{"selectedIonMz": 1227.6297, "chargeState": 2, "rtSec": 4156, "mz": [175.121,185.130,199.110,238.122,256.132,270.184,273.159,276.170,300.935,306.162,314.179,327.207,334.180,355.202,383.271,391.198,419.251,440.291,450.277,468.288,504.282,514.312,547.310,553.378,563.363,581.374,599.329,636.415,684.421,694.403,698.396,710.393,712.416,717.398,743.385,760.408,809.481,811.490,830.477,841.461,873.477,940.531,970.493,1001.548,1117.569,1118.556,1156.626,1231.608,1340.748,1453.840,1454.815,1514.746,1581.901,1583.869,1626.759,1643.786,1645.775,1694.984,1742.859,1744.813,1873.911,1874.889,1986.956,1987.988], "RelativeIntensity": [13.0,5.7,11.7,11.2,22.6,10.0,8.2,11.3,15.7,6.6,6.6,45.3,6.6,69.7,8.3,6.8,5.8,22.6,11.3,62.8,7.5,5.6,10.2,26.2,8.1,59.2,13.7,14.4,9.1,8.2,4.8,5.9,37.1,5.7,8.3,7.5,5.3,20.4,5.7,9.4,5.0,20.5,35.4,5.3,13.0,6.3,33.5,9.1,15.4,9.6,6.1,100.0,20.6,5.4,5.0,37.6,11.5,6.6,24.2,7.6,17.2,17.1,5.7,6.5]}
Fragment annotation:
mz,ion
175.121,y1+
306.162,y2+
419.251,y3+
547.310,y4+
970.493,y7+
1117.569,y8+
1231.608,y9+
1514.746,y11+
1643.786,y12+
1742.859,y13+
1873.911,y14+
199.110,b2+
256.132,b3+
355.202,b4+
468.288,b5+
581.374,b6+
712.416,b7+
811.490,b8+
940.531,b9+
1626.759,y12-NH3+
238.122,b3-H2O+
450.277,b5-H2O+
563.363,b6-H2O+
694.403,b7-H2O+
327.207,a4+
440.291,a5+
553.378,a6+
684.421,a7+
270.184,int(GVL)
383.271,int(GVLL)
Sequence: PTGVLLMVEPWNFPYYQIMR
Match probability: 0.99
Formula: C117H172N26O28S2
Error: +7.0 ppm
Precursor neutral mass: 2453.245 Da

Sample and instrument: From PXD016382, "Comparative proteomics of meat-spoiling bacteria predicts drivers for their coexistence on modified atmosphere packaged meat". The proteins were cleaved with trypsin. Acquisition details: instrument Q Exactive HF-X, fragmentation HCD.